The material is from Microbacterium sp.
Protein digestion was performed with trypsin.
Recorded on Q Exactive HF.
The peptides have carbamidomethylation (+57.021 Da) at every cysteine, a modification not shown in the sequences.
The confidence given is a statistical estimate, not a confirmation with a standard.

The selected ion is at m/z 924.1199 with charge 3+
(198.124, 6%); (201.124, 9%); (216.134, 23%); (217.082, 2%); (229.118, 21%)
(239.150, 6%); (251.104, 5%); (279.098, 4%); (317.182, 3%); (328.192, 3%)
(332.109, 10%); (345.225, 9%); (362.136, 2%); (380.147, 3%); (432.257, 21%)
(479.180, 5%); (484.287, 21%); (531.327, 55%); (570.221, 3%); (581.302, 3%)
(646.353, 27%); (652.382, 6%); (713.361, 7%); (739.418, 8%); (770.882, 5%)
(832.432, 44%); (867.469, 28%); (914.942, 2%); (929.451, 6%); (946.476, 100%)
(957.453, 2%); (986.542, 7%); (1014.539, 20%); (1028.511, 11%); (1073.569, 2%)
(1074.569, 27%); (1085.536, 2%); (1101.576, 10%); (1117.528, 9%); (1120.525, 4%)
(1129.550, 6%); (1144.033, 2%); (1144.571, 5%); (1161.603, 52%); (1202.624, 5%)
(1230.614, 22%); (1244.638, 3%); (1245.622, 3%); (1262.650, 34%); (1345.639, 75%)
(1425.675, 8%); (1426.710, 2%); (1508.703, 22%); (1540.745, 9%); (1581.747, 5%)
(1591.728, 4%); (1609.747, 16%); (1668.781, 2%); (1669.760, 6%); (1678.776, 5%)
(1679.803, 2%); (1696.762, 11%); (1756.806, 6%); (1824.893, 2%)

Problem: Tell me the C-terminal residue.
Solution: Arginine [R].

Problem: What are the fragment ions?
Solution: internal SK-H2O at 198.12 | a2 at 201.12 | internal SK at 216.13 | internal SE at 217.08 | b2 at 229.12 | internal DY-CO at 251.10 | internal DY at 279.10 | internal TSK at 317.18 | b3 at 328.19 | internal SED at 332.11 | y3 at 345.23 | internal DYT-H2O at 362.14 | internal DYT at 380.15 | y4 at 432.26 | internal FSED at 479.18 | b4 at 484.29 | y5 at 531.33 | y10++ at 581.30 | y6 at 646.35 | b6 at 652.38 | y12++ at 713.36 | b7 at 739.42 | y13++ at 770.88 | y7 at 832.43 | b8 at 867.47 | y8-NH3 at 929.45 | y8 at 946.48 | a9 at 986.54 | b9 at 1014.54 | a10 at 1073.57 | y9 at 1074.57 | b10 at 1101.58 | b19++ at 1120.53 | y20++ at 1144.03 | y10-NH3 at 1144.57 | y10 at 1161.60 | a11 at 1202.62 | b11 at 1230.61 | y11-H2O at 1244.64 | y11-NH3 at 1245.62 | y11 at 1262.65 | b12 at 1345.64 | b13 at 1508.70 | y13 at 1540.75 | b14-H2O at 1591.73 | b14 at 1609.75 | a15 at 1668.78 | b15-H2O at 1678.78 | b15 at 1696.76 | y15 at 1756.81 | b16 at 1824.89

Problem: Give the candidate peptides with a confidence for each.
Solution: VEVRPASQFSEDYTSKNWDVSGLR
Chance of being right: 99%

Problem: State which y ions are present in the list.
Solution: y3, y4, y5, y6, y7, y8, y9, y10, y11, y12, y13, y15 and y20.

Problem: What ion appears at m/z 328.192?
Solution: You are looking at b3 at m/z 328.192, which corresponds to the first 3 residues (VEV), charge 1+.

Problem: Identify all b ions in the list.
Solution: b2, b3, b4, b6, b7, b8, b9, b10, b11, b12, b13, b14, b15, b16 and b19.

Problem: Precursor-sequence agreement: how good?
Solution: Theoretical m/z = 924.1192, thus error = +0.7 ppm.